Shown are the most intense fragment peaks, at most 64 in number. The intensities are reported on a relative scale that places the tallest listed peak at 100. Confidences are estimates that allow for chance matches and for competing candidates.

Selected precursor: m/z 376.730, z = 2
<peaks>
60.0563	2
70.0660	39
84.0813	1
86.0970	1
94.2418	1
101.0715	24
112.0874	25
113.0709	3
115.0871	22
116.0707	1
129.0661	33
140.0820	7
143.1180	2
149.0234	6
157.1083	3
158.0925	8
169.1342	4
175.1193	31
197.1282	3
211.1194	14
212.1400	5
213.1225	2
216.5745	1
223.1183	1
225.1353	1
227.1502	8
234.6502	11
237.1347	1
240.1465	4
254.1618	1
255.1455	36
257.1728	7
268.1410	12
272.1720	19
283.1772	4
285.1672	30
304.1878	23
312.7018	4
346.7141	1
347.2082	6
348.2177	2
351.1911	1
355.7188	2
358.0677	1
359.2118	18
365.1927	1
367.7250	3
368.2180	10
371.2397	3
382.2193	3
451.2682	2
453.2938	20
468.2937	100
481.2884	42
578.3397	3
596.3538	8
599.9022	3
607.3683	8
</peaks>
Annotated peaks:
imm P 70.0660
imm R-NH3 112.0874
y1-H2O 157.1083
y1-NH3 158.0925
y1 175.1193
b2-NH3 237.1347
b2 254.1618
y2-NH3 255.1455
y2 272.1720
b4-NH3 365.1927
precursor-H2O(2+) 367.7250
precursor-NH3(2+) 368.2180
y3 371.2397
b4 382.2193
a5 453.2938
b5 481.2884
b6 578.3397
y6 596.3538
Proposed peptide: RPAGVPR (confidence 50%) / RPAGPVR (confidence 25%)
The order of two neighbouring residues is in doubt.

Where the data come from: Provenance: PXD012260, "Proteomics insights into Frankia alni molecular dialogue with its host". The biological material was derived from Frankia alni ACN14a. Proteins were subjected to digestion with trypsin. Source instrument: Q Exactive.